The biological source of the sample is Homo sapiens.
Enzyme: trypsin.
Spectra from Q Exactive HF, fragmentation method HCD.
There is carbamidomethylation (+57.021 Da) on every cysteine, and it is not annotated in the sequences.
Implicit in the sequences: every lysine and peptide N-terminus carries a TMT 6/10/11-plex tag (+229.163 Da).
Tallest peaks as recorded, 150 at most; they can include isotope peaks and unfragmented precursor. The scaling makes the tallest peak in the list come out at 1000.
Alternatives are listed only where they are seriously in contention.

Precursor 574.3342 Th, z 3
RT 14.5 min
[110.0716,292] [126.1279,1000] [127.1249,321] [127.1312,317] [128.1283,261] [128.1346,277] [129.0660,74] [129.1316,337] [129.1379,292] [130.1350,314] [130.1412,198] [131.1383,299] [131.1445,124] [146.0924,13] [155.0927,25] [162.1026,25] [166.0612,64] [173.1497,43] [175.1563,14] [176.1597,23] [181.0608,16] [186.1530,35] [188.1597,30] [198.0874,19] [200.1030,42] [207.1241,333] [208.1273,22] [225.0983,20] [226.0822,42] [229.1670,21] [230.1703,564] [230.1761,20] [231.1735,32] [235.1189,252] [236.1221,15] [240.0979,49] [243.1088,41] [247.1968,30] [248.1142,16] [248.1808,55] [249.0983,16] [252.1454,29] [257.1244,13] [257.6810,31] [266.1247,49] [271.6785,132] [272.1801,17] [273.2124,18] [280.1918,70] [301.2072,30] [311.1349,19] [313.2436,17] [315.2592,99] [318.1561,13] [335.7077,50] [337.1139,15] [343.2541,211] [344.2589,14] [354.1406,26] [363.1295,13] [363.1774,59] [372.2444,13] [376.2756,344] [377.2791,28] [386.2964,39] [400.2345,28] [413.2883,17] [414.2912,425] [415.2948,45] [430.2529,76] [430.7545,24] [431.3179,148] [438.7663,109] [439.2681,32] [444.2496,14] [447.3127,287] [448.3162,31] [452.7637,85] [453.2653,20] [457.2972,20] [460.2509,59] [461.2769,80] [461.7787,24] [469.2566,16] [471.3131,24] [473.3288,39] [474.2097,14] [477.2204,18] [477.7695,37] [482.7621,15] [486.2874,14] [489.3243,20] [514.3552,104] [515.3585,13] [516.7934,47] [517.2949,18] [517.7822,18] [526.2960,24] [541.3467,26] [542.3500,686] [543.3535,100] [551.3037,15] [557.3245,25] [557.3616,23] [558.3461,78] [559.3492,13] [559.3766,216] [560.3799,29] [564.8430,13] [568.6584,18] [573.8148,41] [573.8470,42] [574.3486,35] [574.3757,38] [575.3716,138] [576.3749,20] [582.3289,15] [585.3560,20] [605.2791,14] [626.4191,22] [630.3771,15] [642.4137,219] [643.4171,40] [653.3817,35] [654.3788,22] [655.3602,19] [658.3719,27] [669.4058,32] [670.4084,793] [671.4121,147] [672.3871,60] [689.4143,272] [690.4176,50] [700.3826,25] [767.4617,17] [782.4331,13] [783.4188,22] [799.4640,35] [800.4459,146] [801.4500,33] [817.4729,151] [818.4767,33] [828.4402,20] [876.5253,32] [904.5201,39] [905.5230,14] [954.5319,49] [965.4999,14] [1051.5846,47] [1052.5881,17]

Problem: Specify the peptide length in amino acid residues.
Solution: 11 residues in total.

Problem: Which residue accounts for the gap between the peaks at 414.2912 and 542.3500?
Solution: Observed 128.0588, residue mass 128.0586, matched to glutamine (Q).

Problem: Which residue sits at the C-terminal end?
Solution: K (lysine).

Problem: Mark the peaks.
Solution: 376.2756 y1 +K, 447.3127 y2 +A, 689.4143 y4 +NQ, 817.4729 y5 +Q, 954.5319 y6 +H, 477.7695 y6^2, 1051.5846 y7 +P, 526.2960 y7^2, 460.2509 y10^3 +AQQ, 343.2541 b1 +L, 414.2912 b2 +A, 542.3500 b3 +Q, 670.4084 b4 +Q, 767.4617 b5 +P, 904.5201 b6 +H, 452.7637 b6^2, 516.7934 b7^2 +Q, 557.3616 y3-H2O, 558.3461 y3-NH3, 672.3871 y4-NH3, 800.4459 y5-NH3, 469.2566 y6-NH3^2, 517.7822 y7-NH3^2, 653.3817 b4-NH3, 444.2496 b6-NH3^2, 315.2592 a1, 386.2964 a2, 514.3552 a3, 642.4137 a4, 876.5253 a6, 568.6584 prec-NH3^3, 200.1030 AQ internal, 207.1241 PH-CO internal, 235.1189 PH internal, 243.1088 QN internal, 257.1244 QQ internal, 266.1247 HQ internal, 363.1774 QPH internal, 477.2204 PHQN internal, 605.2791 PHQNQ internal, 110.0716 imm(H), 230.1703 tag ion, 126.1279 reporter, 127.1249 reporter, 127.1312 reporter, 128.1283 reporter, 128.1346 reporter, 129.1316 reporter, 129.1379 reporter, 130.1350 reporter, 130.1412 reporter, 131.1383 reporter, 131.1445 reporter, 208.1273 PH-CO internal iso1, 231.1735 tag ion iso1, 236.1221 PH internal iso1, 344.2589 b1 iso1, 377.2791 y1 iso1, 415.2948 b2 iso1, 448.3162 y2 iso1, 453.2653 b6^2 iso1, 515.3585 a3 iso1, 517.2949 b7^2 iso1, 543.3535 b3 iso1, 559.3492 y3-NH3 iso1, 643.4171 a4 iso1, 654.3788 b4-NH3 iso1, 671.4121 b4 iso1, 690.4176 y4 iso1, 801.4500 y5-NH3 iso1, 818.4767 y5 iso1, 905.5230 b6 iso1, 1052.5881 y7 iso1

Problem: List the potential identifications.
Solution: LAQQPHQNQAK, probability 0.99